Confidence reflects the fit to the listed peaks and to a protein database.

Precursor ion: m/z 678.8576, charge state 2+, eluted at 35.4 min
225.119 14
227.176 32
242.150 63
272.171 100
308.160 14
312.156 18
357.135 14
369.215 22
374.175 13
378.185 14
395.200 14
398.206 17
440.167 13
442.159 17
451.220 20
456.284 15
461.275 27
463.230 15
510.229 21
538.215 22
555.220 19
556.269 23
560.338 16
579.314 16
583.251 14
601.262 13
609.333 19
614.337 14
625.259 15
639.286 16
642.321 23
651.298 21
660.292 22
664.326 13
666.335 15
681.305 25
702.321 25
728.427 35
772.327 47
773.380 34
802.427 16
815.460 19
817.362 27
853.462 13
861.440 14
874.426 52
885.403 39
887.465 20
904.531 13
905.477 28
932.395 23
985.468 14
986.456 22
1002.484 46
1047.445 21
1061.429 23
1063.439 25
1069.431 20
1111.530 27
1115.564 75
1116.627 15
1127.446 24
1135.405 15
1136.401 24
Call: IQIQTLGDTDPR
Chance of being right: 0.99
Mods: none | Molecular formula: C57H97N17O21 | Precursor error: -2.8 ppm | Matched intensity: 28% | Bonds covered: 6 of 11 | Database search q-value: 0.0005 | Protein: Protein KINESIN LIGHT CHAIN-RELATED 1 (KLCR1, O81629) | Residues: 212-223 | Taxon: Arabidopsis thaliana | Neutral mass: 1355.701 Da
Matched peaks:
225.119 14 unassigned
227.176 32 unassigned
242.150 63 b2
272.171 100 y2
308.160 14 unassigned
312.156 18 unassigned
357.135 14 unassigned
369.215 22 unassigned
374.175 13 unassigned
378.185 14 y7-H2O²⁺
395.200 14 unassigned
398.206 17 unassigned
440.167 13 unassigned
442.159 17 unassigned
451.220 20 unassigned
456.284 15 int(IQTL)
461.275 27 unassigned
463.230 15 unassigned
510.229 21 unassigned
538.215 22 unassigned
555.220 19 unassigned
556.269 23 unassigned
560.338 16 unassigned
579.314 16 unassigned
583.251 14 unassigned
601.262 13 unassigned
609.333 19 unassigned
614.337 14 unassigned
625.259 15 unassigned
639.286 16 unassigned
642.321 23 unassigned
651.298 21 unassigned
660.292 22 y6
664.326 13 unassigned
666.335 15 unassigned
681.305 25 unassigned
702.321 25 unassigned
728.427 35 unassigned
772.327 47 unassigned
773.380 34 y7
802.427 16 unassigned
815.460 19 unassigned
817.362 27 unassigned
853.462 13 unassigned
861.440 14 unassigned
874.426 52 y8
885.403 39 unassigned
887.465 20 unassigned
904.531 13 unassigned
905.477 28 unassigned
932.395 23 unassigned
985.468 14 unassigned
986.456 22 unassigned
1002.484 46 y9
1047.445 21 unassigned
1061.429 23 unassigned
1063.439 25 unassigned
1069.431 20 unassigned
1111.530 27 unassigned
1115.564 75 y10
1116.627 15 unassigned
1127.446 24 unassigned
1135.405 15 unassigned
1136.401 24 unassigned

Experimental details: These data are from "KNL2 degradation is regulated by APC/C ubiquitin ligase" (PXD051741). The analysed material came from Arabidopsis thaliana. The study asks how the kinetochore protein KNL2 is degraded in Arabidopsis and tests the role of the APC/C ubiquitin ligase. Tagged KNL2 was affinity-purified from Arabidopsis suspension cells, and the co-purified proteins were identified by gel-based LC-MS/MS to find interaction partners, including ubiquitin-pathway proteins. Recorded for this sample: extract: IgG bead affinity purification, in-gel tryptic digest. The digesting enzyme was trypsin. The spectra were recorded on maXis.